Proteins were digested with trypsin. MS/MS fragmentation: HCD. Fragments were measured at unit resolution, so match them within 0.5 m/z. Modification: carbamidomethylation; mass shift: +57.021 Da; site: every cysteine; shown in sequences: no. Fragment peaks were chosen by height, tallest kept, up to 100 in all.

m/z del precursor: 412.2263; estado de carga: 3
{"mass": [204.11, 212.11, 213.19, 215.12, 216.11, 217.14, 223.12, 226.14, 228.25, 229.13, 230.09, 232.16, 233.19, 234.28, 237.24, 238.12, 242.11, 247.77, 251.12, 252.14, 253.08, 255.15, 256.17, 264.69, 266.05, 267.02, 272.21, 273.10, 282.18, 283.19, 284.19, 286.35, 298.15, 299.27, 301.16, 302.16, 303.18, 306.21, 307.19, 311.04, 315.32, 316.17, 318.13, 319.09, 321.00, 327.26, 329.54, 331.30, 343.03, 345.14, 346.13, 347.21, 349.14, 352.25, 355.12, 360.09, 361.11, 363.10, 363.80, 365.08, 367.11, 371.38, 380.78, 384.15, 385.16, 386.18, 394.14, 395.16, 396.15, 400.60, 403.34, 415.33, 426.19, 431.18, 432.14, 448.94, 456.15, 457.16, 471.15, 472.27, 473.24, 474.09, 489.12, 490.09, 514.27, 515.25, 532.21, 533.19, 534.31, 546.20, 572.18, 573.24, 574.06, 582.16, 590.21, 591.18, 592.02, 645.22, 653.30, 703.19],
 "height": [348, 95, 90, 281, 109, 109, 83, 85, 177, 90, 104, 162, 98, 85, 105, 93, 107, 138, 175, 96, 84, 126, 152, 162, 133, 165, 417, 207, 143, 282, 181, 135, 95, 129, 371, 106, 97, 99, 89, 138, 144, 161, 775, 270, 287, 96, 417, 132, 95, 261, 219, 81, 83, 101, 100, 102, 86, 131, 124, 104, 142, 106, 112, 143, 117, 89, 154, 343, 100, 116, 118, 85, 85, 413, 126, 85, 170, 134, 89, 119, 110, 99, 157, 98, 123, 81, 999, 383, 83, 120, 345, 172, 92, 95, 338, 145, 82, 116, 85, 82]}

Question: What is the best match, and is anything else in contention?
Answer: {"KTDSGTITLNGK": 0.99}

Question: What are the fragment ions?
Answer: 204.11 is y2, 318.13 is y3, 431.18 is y4, 532.21 is y5, 230.09 is b2, 345.14 is b3, 489.12 is b5, 590.21 is b6, 352.25 is b7++, 212.11 is b2-H2O, 533.19 is y5 isotope, 591.18 is b6 isotope

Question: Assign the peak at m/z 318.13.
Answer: m/z 318.13 is identified as y3, representing the last 3 residues (NGK), charge 1+.

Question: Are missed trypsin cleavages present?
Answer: 1 in total, after K1.